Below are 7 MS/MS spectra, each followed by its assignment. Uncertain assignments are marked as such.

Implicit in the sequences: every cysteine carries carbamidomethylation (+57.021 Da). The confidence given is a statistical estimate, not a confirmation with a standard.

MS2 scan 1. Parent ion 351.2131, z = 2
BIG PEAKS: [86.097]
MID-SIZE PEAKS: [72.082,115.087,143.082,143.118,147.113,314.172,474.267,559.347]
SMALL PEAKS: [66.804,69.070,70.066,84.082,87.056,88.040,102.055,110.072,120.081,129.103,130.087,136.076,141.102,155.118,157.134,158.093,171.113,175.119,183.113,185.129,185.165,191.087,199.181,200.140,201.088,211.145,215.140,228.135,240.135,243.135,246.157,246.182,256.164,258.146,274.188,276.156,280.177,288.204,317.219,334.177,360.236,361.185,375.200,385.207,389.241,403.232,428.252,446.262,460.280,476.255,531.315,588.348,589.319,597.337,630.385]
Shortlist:
* AAIEAVK 0.90
Modified residues: none
Share of listed intensity explained: 70%
From protein: 2,3-bisphosphoglycerate-dependent phosphoglycerate mutase (gpmA2, A0ABY3Z5M1)
Taxon: Streptomyces rimosus
Assigned peaks:
- 72.082: imm(V)
- 84.082: imm(K-17)
- 86.097: imm(L/I)
- 102.055: imm(E)
- 115.087: a2
- 129.103: y1-18
- 130.087: y1-17
- 143.082: b2
- 143.118: int(AV-28)
- 147.113: y1
- 157.134: int(AI-28)
- 171.113: int(AV)
- 185.129: int(AI)
- 201.088: int(EA)
- 215.140: int(IE-28)
- 243.135: int(IE)
- 246.182: y2
- 256.164: b3
- 280.177: y5^2
- 314.172: int(AIE)
- 317.219: y3
- 385.207: b4
- 428.252: y4-18
- 446.262: y4
- 559.347: y5
- 630.385: y6

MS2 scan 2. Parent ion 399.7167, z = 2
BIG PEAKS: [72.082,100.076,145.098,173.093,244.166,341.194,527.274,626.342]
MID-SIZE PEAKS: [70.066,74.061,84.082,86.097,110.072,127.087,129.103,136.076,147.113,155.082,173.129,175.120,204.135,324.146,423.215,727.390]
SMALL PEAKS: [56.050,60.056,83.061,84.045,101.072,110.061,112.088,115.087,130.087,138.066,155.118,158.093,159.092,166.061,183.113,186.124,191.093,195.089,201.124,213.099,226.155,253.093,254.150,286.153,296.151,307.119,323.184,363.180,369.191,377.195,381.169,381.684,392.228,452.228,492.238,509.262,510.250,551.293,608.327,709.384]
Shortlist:
* ATVWHGK 0.99
Modified residues: none
Share of listed intensity explained: 76%
From protein: Formaldehyde dismutase (fdm1, A0ABY3YVS7)
Taxon: Streptomyces rimosus
Assigned peaks:
- 72.082: imm(V)
- 74.061: imm(T)
- 84.082: imm(K-17)
- 110.072: imm(H)
- 129.103: y1-18
- 130.087: y1-17
- 145.098: a2
- 147.113: y1
- 155.082: b2-18
- 159.092: imm(W)
- 173.093: b2
- 173.129: int(TV-28)
- 183.113: int(TV-18)
- 186.124: y2-18
- 195.089: int(HG)
- 201.124: int(TV)
- 204.135: y2
- 244.166: a3
- 254.150: b3-18
- 296.151: int(WH-28)
- 323.184: y3-18
- 324.146: int(WH)
- 341.194: y3
- 381.169: int(WHG)
- 423.215: int(VWH)
- 509.262: y4-18
- 510.250: y4-17
- 527.274: y4
- 626.342: y5
- 709.384: y6-18
- 727.390: y6

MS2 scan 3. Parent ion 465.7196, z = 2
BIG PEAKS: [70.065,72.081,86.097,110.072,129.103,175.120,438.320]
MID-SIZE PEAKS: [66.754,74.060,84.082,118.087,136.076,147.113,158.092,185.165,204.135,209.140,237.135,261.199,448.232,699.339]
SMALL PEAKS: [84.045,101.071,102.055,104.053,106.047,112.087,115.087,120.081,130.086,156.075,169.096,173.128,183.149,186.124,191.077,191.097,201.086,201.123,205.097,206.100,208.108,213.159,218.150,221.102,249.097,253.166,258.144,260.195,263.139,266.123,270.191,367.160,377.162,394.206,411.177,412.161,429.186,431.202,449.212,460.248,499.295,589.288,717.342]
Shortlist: no peptide assigned

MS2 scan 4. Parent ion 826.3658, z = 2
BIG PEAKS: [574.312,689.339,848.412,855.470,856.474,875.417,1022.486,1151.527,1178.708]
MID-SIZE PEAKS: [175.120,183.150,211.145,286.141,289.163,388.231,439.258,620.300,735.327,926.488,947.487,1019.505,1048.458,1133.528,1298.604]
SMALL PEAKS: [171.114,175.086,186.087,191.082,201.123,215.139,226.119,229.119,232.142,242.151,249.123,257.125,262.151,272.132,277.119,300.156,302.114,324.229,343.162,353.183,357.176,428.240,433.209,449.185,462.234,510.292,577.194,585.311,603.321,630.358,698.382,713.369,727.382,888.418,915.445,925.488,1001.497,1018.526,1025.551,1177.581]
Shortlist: no reliable match

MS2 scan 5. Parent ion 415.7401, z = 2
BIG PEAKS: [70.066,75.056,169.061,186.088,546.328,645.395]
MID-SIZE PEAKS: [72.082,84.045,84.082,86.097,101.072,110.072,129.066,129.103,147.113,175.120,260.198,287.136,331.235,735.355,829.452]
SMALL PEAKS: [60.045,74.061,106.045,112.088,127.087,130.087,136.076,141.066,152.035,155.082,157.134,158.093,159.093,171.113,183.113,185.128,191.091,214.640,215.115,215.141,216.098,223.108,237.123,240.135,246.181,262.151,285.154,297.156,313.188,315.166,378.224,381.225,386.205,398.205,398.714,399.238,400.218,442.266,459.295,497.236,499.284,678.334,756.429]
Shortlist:
* GQVSQALK 0.98
Modified residues: none
Share of listed intensity explained: 58%
From protein: Phenylalanine--tRNA ligase alpha subunit (pheS, A0ABY3ZAG5)
Taxon: Streptomyces rimosus
Assigned peaks:
- 60.045: imm(S)
- 72.082: imm(V)
- 84.045: imm(Q-17)
- 84.082: imm(K-17)
- 86.097: imm(L/I)
- 101.072: imm(Q)
- 129.103: y1-18
- 130.087: y1-17
- 147.113: y1
- 157.134: int(AL-28)
- 158.093: a2
- 169.061: b2-17
- 185.128: int(AL)
- 186.088: b2
- 216.098: int(SQ)
- 260.198: y2
- 285.154: b3
- 287.136: int(SQA)
- 297.156: int(QVS-18)
- 313.188: int(QAL)
- 315.166: int(QVS)
- 331.235: y3
- 378.224: y7-18^2
- 386.205: int(VSQA)
- 400.218: int(SQAL)
- 442.266: y4-17
- 459.295: y4
- 546.328: y5
- 645.395: y6
- 756.429: y7-17

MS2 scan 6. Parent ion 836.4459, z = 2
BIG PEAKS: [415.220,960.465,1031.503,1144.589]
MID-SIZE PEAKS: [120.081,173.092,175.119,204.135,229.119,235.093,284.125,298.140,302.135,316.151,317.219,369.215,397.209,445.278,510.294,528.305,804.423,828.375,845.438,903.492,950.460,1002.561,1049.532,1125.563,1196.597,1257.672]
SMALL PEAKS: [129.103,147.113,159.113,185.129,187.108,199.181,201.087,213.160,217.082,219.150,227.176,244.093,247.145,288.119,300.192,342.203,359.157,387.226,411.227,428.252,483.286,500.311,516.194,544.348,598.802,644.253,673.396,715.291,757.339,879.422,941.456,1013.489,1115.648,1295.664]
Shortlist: no peptide assigned

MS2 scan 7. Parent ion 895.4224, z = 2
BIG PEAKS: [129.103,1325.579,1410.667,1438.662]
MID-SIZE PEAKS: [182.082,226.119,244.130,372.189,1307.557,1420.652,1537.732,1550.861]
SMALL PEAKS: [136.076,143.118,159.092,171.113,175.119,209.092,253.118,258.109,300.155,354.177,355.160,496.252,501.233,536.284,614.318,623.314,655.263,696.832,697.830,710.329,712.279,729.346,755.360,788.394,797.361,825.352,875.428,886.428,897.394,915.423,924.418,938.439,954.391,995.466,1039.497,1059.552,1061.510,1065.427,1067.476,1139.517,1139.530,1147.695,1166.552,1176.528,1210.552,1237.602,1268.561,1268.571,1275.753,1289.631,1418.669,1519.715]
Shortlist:
* GAVLAAMDAAQDDLFGPAG 0.35
* anything else 0.65
Assigned peaks:
- 226.119: y3-18
- 244.130: y3
- 258.109: int(DAA)
- 729.346: b8
- 886.428: precursor-18^2
- 1061.510: y11
- 1176.528: y12
- 1307.557: y13
- 1325.579: b14-17

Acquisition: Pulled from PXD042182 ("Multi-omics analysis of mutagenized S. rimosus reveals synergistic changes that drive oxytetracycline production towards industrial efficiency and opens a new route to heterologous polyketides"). Source species: Streptomyces rimosus subsp. rimosus. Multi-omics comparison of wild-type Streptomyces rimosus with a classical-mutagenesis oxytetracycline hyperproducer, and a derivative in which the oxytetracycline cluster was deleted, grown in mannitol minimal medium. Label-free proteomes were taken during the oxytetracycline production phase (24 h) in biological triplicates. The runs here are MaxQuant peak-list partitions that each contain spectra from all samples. The digestion used trypsin. The measurements were made on Q Exactive HF. Fragment peaks have been charge-reduced to 1+ wherever their charge could be determined.